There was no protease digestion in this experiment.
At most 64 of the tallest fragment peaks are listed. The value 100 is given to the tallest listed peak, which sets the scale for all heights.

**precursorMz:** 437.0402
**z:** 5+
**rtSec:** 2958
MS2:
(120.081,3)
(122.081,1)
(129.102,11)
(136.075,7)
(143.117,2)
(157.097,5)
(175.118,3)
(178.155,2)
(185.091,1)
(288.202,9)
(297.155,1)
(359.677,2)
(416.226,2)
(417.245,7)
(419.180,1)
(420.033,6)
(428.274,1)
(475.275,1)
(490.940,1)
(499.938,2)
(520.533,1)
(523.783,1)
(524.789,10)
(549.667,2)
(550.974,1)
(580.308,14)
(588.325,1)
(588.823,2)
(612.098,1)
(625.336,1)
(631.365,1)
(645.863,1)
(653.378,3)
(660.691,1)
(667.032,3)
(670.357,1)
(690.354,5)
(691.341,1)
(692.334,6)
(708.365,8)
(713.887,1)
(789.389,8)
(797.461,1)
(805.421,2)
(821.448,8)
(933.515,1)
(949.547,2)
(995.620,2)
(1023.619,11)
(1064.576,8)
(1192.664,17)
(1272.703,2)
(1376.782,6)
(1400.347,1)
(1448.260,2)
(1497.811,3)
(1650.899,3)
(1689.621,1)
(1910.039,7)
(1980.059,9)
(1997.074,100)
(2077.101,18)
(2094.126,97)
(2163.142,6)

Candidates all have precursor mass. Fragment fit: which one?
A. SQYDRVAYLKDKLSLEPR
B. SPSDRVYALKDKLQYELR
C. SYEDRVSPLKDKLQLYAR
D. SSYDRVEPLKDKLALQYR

Answer: B (SPSDRVYALKDKLQYELR). b and y ions with a match: 3 for A, 16 for B, 2 for C and 2 for D.

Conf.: near certain
Fragment ions: 1997.07 is y16, 2094.13 is y17, 2077.10 is y17-NH3, 1192.66 is y9, 580.31 is y4, 1980.06 is y16-NH3, 288.20 is y2, 708.37 is y5, 821.45 is y6, 1064.58 is y8, 1910.04 is y15, 417.25 is y3, 136.08 is imm. Y, 1376.78 is y11, 157.10 is a2, 690.35 is y5-H2O, 653.38 is y10^2+, 175.12 is y1, 949.55 is y7, 523.78 is y8-H2O^2+, 185.09 is b2, 475.28 is y7^2+, 588.33 is y9-NH3^2+, 691.34 is y5-NH3